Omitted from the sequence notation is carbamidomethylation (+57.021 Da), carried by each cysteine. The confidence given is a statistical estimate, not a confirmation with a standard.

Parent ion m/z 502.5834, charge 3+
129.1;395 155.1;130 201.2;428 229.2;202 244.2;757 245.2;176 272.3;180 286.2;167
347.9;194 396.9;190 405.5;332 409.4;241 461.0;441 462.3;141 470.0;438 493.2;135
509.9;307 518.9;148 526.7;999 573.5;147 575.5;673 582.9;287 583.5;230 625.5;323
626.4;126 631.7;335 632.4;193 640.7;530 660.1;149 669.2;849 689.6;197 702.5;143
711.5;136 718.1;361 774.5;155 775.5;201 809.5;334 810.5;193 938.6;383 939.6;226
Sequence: EDRSFSGCLPLPK - moderate, 75%
Precursor neutral mass: 1504.728 Da
Annotation:
- 129.1: y1-H2O+
- 201.2: b3++
- 244.2: y2+
- 509.9: y9++
- 526.7: b9++
- 575.5: b10++
- 631.7: y11++ or b11++

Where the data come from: In terms of species, the sample is from Homo sapiens. Protease: trypsin. For these measurements the instrument was Orbitrap Fusion and fragmentation was done by HCD. Low-resolution MS/MS; allow 0.5 m/z on fragment masses.